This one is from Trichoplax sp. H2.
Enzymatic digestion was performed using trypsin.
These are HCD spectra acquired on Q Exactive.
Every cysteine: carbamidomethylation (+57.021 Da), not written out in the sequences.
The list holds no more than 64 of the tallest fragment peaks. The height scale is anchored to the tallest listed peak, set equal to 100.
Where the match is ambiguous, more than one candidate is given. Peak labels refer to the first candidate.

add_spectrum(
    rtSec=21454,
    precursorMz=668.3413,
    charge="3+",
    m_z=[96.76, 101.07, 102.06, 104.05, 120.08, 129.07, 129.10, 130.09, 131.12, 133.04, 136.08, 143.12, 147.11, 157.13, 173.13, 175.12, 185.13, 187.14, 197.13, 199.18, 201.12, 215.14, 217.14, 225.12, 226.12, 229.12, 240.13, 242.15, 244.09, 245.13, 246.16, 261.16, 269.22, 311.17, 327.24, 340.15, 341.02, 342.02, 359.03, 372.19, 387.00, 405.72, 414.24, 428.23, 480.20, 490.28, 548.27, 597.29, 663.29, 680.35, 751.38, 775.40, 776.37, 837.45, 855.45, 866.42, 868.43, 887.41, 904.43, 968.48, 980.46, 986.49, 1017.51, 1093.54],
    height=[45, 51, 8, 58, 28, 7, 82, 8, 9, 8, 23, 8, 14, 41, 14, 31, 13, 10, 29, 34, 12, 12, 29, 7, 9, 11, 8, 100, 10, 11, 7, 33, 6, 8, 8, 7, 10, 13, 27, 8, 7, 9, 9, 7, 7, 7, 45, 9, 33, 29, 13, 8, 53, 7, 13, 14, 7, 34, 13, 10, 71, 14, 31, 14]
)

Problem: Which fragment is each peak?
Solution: [(147.11, "y(1)"), (261.16, "y(2)"), (548.27, "y(5)"), (663.29, "y(6)"), (776.37, "y(7)"), (904.43, "y(8)"), (1017.51, "y(9)"), (855.45, "b(7)"), (428.23, "b(7)^2+"), (986.49, "b(8)"), (129.10, "y(1)-H2O"), (130.09, "y(1)-NH3"), (372.19, "y(3)-H2O"), (887.41, "y(8)-NH3"), (240.13, "b(2)-NH3"), (120.08, "b(2)-H2O^2+"), (597.29, "b(5)-NH3"), (837.45, "b(7)-H2O"), (968.48, "b(8)-H2O"), (101.07, "a(1)"), (102.06, "immonium E"), (104.05, "immonium M")]

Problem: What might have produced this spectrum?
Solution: QKELDQLMLQLDGTENK
Assignment confidence: secure
Other contenders: none found

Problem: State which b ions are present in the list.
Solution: b7 and b8.

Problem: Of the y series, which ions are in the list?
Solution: y1, y2, y5, y6, y7, y8 and y9.

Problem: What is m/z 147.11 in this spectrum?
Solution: You are looking at y(1) at m/z 147.11, which corresponds to the last residue (K), charge 1+.

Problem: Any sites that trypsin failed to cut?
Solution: Yes; the enzyme missed 1, after K2.